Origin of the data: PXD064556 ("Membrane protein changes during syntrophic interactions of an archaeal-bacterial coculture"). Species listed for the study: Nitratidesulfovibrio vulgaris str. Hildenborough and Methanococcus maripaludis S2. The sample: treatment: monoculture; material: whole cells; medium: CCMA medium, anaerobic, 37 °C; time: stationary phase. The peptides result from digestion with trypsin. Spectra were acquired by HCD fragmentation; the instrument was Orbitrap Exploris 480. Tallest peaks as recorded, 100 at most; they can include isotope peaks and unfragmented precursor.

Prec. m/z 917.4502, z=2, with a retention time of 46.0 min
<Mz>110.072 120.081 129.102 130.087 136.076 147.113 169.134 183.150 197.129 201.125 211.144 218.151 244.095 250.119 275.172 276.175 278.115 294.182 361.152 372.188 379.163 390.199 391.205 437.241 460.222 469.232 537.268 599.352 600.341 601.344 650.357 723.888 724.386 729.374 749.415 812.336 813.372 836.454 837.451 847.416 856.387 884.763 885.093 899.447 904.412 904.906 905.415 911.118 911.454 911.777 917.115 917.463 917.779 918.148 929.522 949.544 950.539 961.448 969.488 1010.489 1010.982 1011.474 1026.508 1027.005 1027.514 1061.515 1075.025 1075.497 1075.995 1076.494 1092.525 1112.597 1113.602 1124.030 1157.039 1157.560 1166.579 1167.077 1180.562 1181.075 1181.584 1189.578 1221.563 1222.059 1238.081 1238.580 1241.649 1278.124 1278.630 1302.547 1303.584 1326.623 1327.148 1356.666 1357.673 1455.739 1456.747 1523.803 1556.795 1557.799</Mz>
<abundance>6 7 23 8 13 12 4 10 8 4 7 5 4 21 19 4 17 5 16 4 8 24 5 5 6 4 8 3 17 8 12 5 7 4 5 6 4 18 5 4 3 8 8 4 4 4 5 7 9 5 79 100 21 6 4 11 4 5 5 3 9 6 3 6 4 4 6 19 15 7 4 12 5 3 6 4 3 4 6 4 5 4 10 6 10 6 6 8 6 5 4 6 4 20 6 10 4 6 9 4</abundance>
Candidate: NYTVDEYISVLNEFK (confident, 99%)
PTMs: none; Elemental formula: C84H124N18O28; Theoretical neutral mass: 1832.8832 Da; Mass error: +1.4 ppm; Bond coverage: 12 of 14; Protein match: tRNA-t(6)A37 methylthiotransferase (MMP0412, Q6M059); Location: 273-287; Species: Methanococcus maripaludis; Precursor neutral mass: 1832.886 Da
Peak identities: 129.102 (y1-18); 250.119 (a2); 1356.666 (y11); 836.454 (y7); 278.115 (b2); 361.152 (b3-18); 136.076 (Imm-Y); 147.113 (y1); 1112.597 (y9); 650.357 (y5); 949.544 (y8); 1455.739 (y12); 1556.795 (y13); 130.087 (y1-17); 537.268 (y4); 379.163 (b3); 120.081 (Imm-F); 460.222 (b4-18); 1357.673 (y11 M+1); 1241.649 (y10); 1113.602 (y9 M+1); 749.415 (y6); 837.451 (y7 M+1); 294.182 (y2); 1456.747 (y12 M+1); 1557.799 (y13 M+1); 950.539 (y8 M+1)